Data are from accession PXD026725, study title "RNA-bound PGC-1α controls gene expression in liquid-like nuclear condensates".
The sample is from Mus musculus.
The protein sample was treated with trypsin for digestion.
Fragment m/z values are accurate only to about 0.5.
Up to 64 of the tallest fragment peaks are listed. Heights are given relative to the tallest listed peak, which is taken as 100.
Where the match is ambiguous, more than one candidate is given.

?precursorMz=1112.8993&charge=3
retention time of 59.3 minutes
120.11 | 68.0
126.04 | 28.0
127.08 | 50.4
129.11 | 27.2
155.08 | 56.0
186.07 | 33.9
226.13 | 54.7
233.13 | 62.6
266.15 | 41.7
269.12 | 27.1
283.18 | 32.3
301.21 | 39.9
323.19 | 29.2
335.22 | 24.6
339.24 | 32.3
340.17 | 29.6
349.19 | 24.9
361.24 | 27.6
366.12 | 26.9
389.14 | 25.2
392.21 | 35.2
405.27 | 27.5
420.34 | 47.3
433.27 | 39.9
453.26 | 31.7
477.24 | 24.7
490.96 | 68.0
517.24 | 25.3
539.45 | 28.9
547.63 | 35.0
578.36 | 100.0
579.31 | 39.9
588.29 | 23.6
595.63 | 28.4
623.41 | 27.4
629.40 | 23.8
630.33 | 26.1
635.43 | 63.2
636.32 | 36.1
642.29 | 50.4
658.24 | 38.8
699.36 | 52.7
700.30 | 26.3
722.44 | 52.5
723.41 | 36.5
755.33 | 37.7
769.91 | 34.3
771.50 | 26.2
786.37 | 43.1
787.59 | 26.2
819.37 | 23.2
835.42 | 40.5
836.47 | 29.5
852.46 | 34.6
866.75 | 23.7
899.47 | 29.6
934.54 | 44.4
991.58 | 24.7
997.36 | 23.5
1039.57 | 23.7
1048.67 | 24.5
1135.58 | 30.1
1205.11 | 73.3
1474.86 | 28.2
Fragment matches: 301.21 = y3 +GPK, 642.29 = y6 +PPM[Oxidation], 699.36 = y7 +G, 786.37 = y8 +S, 899.47 = y9 +L, 769.91 = y17++, 1474.86 = y31++, 389.14 = b3 +LFQ, 129.11 = y1-H2O, 226.13 = y2-H2O, 283.18 = y3-H2O, 623.41 = b6-NH3, 233.13 = a2, 361.24 = a3, 120.11 = immonium F, 700.30 = y7 13C
Best candidate: LFQGPPPGAPPTHPQLYPGNASGGVLSGPPM[Oxidation]GPK (confidence 60%)
Precursor neutral mass: 3335.676 Da